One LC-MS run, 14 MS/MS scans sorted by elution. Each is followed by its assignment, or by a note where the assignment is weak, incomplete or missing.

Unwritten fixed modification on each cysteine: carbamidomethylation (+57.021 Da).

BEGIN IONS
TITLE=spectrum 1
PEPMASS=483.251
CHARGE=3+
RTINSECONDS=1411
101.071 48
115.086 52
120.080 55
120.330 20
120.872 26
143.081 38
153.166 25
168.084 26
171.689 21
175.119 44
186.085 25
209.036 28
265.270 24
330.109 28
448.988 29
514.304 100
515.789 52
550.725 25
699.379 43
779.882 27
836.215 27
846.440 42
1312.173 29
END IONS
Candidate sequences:
  AAQM[+15.9949]ALFGQPNKR (90%)
Calculated mass: 1446.7402 Da; Cleavages seen: 6 of 12; Source protein: Type 2 DNA topoisomerase 6 subunit B (top6B, A0A0K2GCK6)
Fragment ions:
101.07 → imm. Q
115.09 → a2
120.08 → imm. F
143.08 → b2
175.12 → y1
186.09 → int GQ
514.30 → y4
515.79 → y9^2
699.38 → y6
846.44 → y7

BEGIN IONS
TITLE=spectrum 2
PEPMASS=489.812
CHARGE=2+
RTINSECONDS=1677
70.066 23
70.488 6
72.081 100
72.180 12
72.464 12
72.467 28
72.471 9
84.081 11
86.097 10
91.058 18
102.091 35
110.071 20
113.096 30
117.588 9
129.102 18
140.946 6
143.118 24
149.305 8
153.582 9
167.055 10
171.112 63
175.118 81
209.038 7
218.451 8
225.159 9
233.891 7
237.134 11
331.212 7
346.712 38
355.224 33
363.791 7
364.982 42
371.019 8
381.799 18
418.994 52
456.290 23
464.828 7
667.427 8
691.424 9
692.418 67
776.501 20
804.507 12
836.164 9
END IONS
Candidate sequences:
  VAVPRPALR (98%)
Calculated mass: 977.6134 Da; Cleavages seen: 5 of 8; Source protein: Uncharacterized protein (NITMOv2_2530, A0A0K2GDC5)
Fragment ions:
70.07 → imm. P
72.08 → imm. V
86.10 → imm. L/I
143.12 → a2
171.11 → b2
175.12 → y1
346.71 → y6-NH3^2
355.22 → y6^2
456.29 → y4
691.42 → b7
692.42 → y6-NH3
804.51 → b8

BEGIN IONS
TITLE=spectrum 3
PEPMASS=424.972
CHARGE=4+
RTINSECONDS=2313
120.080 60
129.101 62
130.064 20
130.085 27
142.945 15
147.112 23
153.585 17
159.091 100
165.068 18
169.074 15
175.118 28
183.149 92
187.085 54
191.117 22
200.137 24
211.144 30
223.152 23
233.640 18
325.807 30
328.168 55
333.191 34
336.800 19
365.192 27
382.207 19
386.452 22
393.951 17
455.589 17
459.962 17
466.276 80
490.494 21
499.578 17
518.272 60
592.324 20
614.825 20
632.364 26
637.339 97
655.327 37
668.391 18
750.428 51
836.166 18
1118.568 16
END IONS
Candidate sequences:
  M[+15.9949]QGPRPFLVHGQWK (90%)
Calculated mass: 1695.8668 Da; Cleavages seen: 5 of 13; Source protein: NAD-dependent aldehyde dehydrogenase (NITMOv2_4299, A0A0K2GIB6)
Fragment ions:
120.08 → imm. F
129.10 → y1-H2O
130.09 → y1-NH3
147.11 → y1
159.09 → imm. W
328.17 → y5^2
333.19 → y2
455.59 → y11^3
518.27 → y4
655.33 → y5

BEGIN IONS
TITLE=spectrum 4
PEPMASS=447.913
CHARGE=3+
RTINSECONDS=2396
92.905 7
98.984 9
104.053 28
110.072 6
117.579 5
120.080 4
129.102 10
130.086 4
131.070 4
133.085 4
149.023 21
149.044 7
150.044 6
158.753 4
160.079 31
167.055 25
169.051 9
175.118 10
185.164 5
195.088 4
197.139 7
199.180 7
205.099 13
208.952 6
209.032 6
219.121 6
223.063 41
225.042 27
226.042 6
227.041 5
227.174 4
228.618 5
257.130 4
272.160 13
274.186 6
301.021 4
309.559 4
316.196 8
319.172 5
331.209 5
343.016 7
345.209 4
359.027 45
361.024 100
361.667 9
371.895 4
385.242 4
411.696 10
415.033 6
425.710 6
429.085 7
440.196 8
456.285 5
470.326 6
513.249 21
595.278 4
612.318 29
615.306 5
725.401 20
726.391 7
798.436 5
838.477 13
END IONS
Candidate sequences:
  MTTGLLIVGHGSR (99%)
Calculated mass: 1340.7235 Da; Cleavages seen: 7 of 12; Source protein: Sirohydrochlorin cobaltochelatase (cbiX, A0A0K2GAX3)
Fragment ions:
104.05 → imm. M
110.07 → imm. H
175.12 → y1
205.10 → a2
228.62 → y4^2
257.13 → y5^2
272.16 → int TGL
319.17 → y3
385.24 → int TGLL
513.25 → y5
612.32 → y6
725.40 → y7
838.48 → y8

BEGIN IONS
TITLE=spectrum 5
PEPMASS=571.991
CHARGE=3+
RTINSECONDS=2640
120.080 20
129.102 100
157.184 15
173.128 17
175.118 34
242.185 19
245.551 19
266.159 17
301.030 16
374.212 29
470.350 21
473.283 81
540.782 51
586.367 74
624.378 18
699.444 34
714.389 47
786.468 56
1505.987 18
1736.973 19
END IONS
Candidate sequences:
  LKPGM[+15.9949]TANVSIIVAQR (90%)
Calculated mass: 1712.9607 Da; Cleavages seen: 7 of 15; Source protein: Putative Efflux transporter, RND family, MFP subunit, Macrolide-specific efflux protein (macA, A0A0K2G941)
Fragment ions:
175.12 → y1
242.19 → b2
374.21 → y3
473.28 → y4
586.37 → y5
699.44 → y6
786.47 → y7

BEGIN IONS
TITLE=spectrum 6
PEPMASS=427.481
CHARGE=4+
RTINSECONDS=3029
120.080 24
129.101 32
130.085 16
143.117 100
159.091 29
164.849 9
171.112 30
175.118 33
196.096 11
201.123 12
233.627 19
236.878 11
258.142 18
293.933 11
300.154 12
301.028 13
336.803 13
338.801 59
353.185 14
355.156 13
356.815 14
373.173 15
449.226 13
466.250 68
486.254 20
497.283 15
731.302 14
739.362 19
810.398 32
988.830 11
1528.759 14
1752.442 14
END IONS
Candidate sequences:
  KEDIPMLAHHFLQK (90%)
Calculated mass: 1705.8974 Da; Cleavages seen: 4 of 13; Source protein: Acetoacetate metabolism regulatory protein AtoC (atoC, A0A0K2G9H9)
Fragment ions:
120.08 → imm. F
129.10 → y1-H2O
130.09 → y1-NH3
258.14 → b2
355.16 → b3-H2O
373.17 → b3
486.25 → b4
497.28 → y8^2
810.40 → b7-NH3

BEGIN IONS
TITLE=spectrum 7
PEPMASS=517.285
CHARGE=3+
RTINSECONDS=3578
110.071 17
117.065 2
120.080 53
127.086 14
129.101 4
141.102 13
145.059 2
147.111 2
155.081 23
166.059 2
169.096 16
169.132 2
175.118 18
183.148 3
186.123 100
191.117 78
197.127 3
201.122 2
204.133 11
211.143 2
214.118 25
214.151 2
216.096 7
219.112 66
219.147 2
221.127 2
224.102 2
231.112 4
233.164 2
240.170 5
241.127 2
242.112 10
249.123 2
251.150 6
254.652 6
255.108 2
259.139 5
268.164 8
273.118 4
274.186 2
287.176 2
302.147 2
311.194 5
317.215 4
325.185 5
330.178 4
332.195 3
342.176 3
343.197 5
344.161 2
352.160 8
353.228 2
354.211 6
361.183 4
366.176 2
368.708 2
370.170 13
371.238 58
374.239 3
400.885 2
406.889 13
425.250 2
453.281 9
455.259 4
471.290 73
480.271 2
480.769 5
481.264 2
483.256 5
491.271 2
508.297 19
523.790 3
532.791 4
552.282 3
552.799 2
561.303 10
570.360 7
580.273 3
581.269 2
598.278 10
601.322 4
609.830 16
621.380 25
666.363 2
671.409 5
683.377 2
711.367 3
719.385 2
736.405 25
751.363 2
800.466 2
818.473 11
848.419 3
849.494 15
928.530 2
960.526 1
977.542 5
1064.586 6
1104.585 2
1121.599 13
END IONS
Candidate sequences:
  AFLPGSQIDLHPVR (99%)
Calculated mass: 1548.8413 Da; Cleavages seen: 12 of 13; Source protein: Small ribosomal subunit protein bS1 (rpsA, A0A0K2G782)
Fragment ions:
110.07 → imm. H
117.07 → int GS-CO
120.08 → imm. F
127.09 → int PG-CO
145.06 → int GS
155.08 → int PG
169.13 → int PV-CO
175.12 → y1
183.15 → int LP-CO
186.12 → y3^2
191.12 → a2
197.13 → int PV
211.14 → int LP
216.10 → int SQ
219.11 → b2
224.10 → int PGS-H2O
242.11 → int PGS
251.15 → int LH
254.65 → y4^2
255.11 → int GSQ-H2O
268.16 → int LPG
273.12 → int GSQ
274.19 → y2
311.19 → y5^2
332.20 → b3
353.23 → y3-H2O
354.21 → y3-NH3
366.18 → int DLH
368.71 → y6^2
370.17 → int PGSQ
371.24 → y3
406.89 → y11^3
425.25 → y7^2
480.27 → y8-H2O^2
483.26 → int PGSQI
491.27 → y4-NH3
508.30 → y4
523.79 → y9-H2O^2
532.79 → y9^2
561.30 → y10^2
598.28 → int PGSQID
601.32 → y11-NH3^2
609.83 → y11^2
621.38 → y5
719.39 → y6-NH3
736.41 → y6
849.49 → y7
960.53 → y8-NH3
977.54 → y8
1064.59 → y9
1121.60 → y10
Likely also present: NVFTVPGIGK (2+, m/z 516.30): y1 147.11, y2 204.13, b2 214.12, y3 317.22, b3 361.18, y4 374.24, y5 471.29, y6 570.36, y7 671.41, y8 818.47

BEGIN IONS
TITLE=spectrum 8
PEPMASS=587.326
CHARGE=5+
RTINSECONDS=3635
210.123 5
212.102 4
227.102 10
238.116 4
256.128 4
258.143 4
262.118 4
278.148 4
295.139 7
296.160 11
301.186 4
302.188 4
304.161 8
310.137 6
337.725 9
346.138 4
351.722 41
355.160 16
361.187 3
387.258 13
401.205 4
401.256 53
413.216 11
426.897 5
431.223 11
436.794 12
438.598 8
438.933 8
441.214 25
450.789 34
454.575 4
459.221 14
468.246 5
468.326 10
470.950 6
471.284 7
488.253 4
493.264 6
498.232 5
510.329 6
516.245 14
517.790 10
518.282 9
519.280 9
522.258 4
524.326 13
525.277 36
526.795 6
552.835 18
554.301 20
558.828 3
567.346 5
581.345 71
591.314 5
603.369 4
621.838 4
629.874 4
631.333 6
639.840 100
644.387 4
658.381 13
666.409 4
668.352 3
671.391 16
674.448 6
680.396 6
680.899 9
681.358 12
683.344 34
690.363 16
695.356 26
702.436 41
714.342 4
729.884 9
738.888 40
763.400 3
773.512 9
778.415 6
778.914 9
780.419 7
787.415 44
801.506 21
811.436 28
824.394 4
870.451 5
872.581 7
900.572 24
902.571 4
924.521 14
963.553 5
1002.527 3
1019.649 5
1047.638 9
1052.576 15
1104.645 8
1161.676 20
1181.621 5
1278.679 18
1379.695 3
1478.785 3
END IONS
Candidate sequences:
  VVLRPHVVFGGPTPPTPEQLKELHER (99%)
Calculated mass: 2931.6083 Da; Cleavages seen: 20 of 25; Source protein: OsmC family protein (NITMOv2_0455, A0A0K2G7D7)
Fragment ions:
212.10 → int GGP
227.10 → int PE
238.12 → int GPT-H2O
256.13 → int GPT
258.14 → int KE
262.12 → int FGG
278.15 → int PTP-H2O
296.16 → int PTP
304.16 → y2
351.72 → b6^2
355.16 → int PEQ
361.19 → int VFGG
401.26 → b7^2
426.90 → y10^3
441.21 → y3
450.79 → b8^2
468.25 → int PEQL
468.33 → b4
517.79 → y8-H2O^2
518.28 → y8-NH3^2
524.33 → b9^2
525.28 → y13^3
526.80 → y8^2
552.84 → b10^2
554.30 → y4
581.35 → b11^2
591.31 → y9^2
629.87 → b12^2
631.33 → y10-NH3^2
639.84 → y10^2
671.39 → b13-H2O^2
680.40 → b13^2
681.36 → y11-H2O^2
683.34 → y5
690.36 → y11^2
702.44 → b6
729.88 → y12-H2O^2
738.89 → y12^2
773.51 → a7
778.42 → y13-H2O^2
778.91 → y13-H2O^2 isotope
787.42 → y13^2
801.51 → b7
811.44 → y6
872.58 → a8
900.57 → b8
924.52 → y7
1019.65 → a9
1047.64 → b9
1052.58 → y8
1161.68 → b11
1181.62 → y9
1278.68 → y10

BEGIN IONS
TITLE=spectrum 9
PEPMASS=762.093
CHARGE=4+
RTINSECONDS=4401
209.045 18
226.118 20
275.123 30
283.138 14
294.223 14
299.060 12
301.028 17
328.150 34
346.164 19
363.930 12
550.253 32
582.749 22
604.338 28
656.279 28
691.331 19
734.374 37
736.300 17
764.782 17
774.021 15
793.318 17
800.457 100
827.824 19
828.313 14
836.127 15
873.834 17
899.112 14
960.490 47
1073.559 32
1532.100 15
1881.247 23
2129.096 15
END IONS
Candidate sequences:
  HFGAHPLDCEFCGGCVQICPVGAITSR (90%)
Calculated mass: 3044.3514 Da; Cleavages seen: 9 of 26; Source protein: NADH-quinone oxidoreductase (nuoG, A0A0K2G7Z6)
Fragment ions:
550.25 → b5
582.75 → b10^2
604.34 → y6
656.28 → b11^2
736.30 → b12^2
793.32 → b14^2
800.46 → y8
960.49 → y9
1073.56 → y10

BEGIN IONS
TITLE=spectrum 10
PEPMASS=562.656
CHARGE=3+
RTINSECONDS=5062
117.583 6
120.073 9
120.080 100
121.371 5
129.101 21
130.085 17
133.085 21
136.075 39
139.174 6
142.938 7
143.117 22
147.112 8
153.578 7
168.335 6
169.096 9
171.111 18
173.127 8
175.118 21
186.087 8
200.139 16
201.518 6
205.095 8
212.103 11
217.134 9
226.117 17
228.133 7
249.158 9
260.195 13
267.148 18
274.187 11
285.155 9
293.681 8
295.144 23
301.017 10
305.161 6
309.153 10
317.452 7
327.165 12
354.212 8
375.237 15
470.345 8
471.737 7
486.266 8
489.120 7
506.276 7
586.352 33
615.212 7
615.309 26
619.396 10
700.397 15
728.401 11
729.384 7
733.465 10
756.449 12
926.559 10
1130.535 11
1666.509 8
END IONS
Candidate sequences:
  TRLDELPQFINVLK (90%)
Calculated mass: 1684.9512 Da; Cleavages seen: 6 of 13; Source protein: Putative Undecaprenyl-phosphate galactose phosphotransferase RfbP (NITMOv2_3412, A0A0K2GG21)
Fragment ions:
120.08 → imm. F
129.10 → y1-H2O
130.09 → y1-NH3
147.11 → y1
260.20 → y2
354.21 → b3-NH3
486.27 → b4
615.31 → b5
700.40 → a6
728.40 → b6
733.47 → y6

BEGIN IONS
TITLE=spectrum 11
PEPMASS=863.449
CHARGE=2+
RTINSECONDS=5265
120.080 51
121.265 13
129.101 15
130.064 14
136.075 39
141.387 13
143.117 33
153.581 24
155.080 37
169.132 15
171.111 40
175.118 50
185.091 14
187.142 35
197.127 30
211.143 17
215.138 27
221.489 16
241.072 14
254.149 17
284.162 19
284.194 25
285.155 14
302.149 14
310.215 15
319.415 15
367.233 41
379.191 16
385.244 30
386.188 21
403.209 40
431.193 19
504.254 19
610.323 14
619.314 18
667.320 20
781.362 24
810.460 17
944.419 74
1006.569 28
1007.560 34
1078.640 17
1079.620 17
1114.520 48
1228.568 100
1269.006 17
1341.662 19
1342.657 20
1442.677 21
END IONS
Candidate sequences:
  GLLTINGIYNYTPMR (99%)
Calculated mass: 1724.8920 Da; Cleavages seen: 11 of 14; Source protein: Transporter (NITMOv2_1616, A0A0K2GAS0)
Fragment ions:
136.08 → imm. Y
143.12 → a2
171.11 → b2
175.12 → y1
187.14 → int LT-CO
197.13 → int LT-H2O
215.14 → int LT
284.19 → b3
285.16 → int ING
367.23 → b4-H2O
385.24 → b4
386.19 → y3-NH3
403.21 → y3
504.25 → y4
667.32 → y5
781.36 → y6
944.42 → y7
1114.52 → y9
1228.57 → y10
1341.66 → y11
1342.66 → y11 isotope
1442.68 → y12

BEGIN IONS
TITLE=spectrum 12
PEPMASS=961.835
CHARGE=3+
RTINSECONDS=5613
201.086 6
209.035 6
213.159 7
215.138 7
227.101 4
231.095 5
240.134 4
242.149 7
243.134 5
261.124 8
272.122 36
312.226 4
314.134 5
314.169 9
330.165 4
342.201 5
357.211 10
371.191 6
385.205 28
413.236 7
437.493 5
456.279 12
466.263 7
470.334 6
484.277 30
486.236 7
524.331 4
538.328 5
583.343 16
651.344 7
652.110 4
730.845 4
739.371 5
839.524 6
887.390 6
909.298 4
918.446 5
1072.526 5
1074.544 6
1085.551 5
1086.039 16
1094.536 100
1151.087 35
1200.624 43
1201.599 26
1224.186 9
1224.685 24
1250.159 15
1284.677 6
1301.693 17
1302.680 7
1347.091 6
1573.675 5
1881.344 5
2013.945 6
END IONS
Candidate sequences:
  AAELVVLPGTVMSAAGDTMTEGGALPIRR (90%)
Calculated mass: 2882.4994 Da; Cleavages seen: 7 of 28; Source protein: Bifunctional IPC transferase and DIPP synthase (NITMOv2_0605, A0A0K2G7U2)
Fragment ions:
201.09 → int AE
213.16 → int LV
215.14 → int EL-CO
231.10 → int TE
242.15 → int GAL
243.13 → int EL
272.12 → b3
312.23 → int LVV
314.17 → int AEL
342.20 → int ELV
357.21 → a4
385.21 → b4
413.24 → int AELV
456.28 → a5
466.26 → b5-H2O
484.28 → b5
486.24 → int PGTVM
524.33 → y4-NH3
583.34 → b6
651.34 → y12^2
839.52 → y8
1085.55 → y22-H2O^2
1086.04 → y22-NH3^2
1094.54 → y22^2
1151.09 → y23^2
1200.62 → y24^2
1250.16 → y25^2
1284.68 → y12-NH3
1301.69 → y12

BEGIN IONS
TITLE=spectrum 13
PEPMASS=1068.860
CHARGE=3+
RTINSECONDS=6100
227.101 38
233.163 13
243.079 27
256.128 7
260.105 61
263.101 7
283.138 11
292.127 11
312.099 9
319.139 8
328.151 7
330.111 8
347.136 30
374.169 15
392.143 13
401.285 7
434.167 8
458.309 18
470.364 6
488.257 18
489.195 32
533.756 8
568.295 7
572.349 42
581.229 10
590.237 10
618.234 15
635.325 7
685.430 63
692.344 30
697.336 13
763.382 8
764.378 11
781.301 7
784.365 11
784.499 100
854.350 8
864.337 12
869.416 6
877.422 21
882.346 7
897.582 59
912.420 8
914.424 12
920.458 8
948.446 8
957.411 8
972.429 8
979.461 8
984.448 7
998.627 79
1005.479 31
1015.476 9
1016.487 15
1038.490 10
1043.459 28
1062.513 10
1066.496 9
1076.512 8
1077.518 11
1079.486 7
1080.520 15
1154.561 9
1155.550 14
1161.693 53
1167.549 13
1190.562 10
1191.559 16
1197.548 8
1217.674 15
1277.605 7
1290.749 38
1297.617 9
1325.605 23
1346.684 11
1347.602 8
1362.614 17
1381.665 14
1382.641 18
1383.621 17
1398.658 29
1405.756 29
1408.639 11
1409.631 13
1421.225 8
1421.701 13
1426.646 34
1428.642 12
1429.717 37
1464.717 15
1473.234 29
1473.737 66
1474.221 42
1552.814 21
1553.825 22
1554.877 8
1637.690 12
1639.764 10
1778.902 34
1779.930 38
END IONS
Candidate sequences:
  MQSPAGWREPGQTPEFDEYTIVLNGLLR (99%)
Calculated mass: 3203.5710 Da; Cleavages seen: 18 of 27; Source protein: Cupin (NITMOv2_4099, A0A0K2GHS6)
Fragment ions:
227.10 → int EP
243.08 → b2-NH3
256.13 → int SPA
260.11 → b2
263.10 → int FD
283.14 → int PGQ
319.14 → a3
328.15 → int TPE
330.11 → b3-NH3
347.14 → b3
374.17 → int PEF
392.14 → int EFD
401.29 → y3
458.31 → y4
489.20 → int PEFD
568.30 → int PAGWR
572.35 → y5
618.23 → int PEFDE
685.43 → y6
697.34 → int PAGWRE
781.30 → int PEFDEY
784.50 → y7
897.58 → y8
914.42 → b8
998.63 → y9
1015.48 → a9
1043.46 → b9
1161.69 → y10
1197.55 → b11
1290.75 → y11
1325.61 → b12
1398.66 → a13
1405.76 → y12
1408.64 → b13-H2O
1409.63 → b13-NH3
1421.23 → y25-NH3^2
1426.65 → b13
1429.72 → y25^2
1464.72 → y26-NH3^2
1473.23 → y26^2
1473.74 → y26^2 isotope
1552.81 → y13
1553.83 → y13 isotope
1778.90 → y15

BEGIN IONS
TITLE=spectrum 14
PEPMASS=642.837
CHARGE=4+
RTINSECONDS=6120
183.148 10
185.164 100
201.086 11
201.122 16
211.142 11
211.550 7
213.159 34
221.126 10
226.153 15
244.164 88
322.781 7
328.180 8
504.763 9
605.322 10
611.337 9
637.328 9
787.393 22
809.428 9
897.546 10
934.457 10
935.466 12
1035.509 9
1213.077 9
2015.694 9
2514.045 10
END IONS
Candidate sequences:
  VLVDTHALKQDLAETFDEWLPK (60%)
Fragment ions:
183.15 → int LP-CO
185.16 → a2
201.09 → int AE
211.14 → int LP
213.16 → b2
226.15 → y2-H2O
244.16 → y2
787.39 → y6
809.43 → b15-NH3^2
934.46 → y7
1035.51 → y8

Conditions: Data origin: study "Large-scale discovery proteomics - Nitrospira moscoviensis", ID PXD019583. Origin (species): Nitrospira moscoviensis. Sample conditions: run type: fraction series; strain: M-1; genome: NZ_CP011801.1; material: cells; medium: NOB mineral salts medium with nitrite; setting: membrane bioreactor, steady state; extract: soluble protein fraction, high pH reversed-phase fractionated; fraction: high pH fraction 7. Protease used: trypsin. Spectra were acquired on Q Exactive.